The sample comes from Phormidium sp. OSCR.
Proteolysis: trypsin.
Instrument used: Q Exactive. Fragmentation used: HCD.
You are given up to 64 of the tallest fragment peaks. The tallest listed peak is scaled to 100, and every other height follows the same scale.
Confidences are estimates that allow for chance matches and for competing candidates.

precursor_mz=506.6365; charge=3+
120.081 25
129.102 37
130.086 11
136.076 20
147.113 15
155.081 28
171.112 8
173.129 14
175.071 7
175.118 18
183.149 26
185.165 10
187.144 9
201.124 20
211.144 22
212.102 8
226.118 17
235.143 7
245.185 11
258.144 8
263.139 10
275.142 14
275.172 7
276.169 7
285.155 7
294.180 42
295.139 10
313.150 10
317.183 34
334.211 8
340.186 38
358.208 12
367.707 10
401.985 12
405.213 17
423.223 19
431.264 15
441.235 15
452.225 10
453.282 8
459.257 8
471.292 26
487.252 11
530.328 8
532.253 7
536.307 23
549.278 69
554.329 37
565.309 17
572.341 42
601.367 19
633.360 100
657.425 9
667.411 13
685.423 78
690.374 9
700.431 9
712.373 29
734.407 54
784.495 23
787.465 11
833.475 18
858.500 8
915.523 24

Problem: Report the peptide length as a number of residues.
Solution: It has 14 residues.

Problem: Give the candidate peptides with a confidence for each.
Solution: {"KGTAITLVTPLEFK": "confident, 99%"}

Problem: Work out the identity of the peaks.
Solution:
147.113  y1
294.180  y2
423.223  y3
536.307  y4
633.360  y5
317.183  y5²⁺
734.407  y6
367.707  y6²⁺
833.475  y7
358.208  b4
471.292  b5
572.341  b6
685.423  b7
784.495  b8
129.102  y1-H2O
130.086  y1-NH3
276.169  y2-H2O
405.213  y3-H2O
453.282  b5-H2O
554.329  b6-H2O
667.411  b7-H2O
334.211  b7-H2O²⁺
657.425  a7
173.129  int. VT-CO
183.149  int. PL-CO
201.124  int. VT
211.144  int. PL
340.186  int. PLE
441.235  int. TPLE
487.252  int. PLEF
120.081  imm. F

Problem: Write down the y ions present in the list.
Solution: y1, y2, y3, y4, y5, y6 and y7.

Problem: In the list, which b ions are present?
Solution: b4, b5, b6, b7 and b8.

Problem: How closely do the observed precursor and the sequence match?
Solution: By calculation the m/z is 506.6361, which means an error of +0.8 ppm.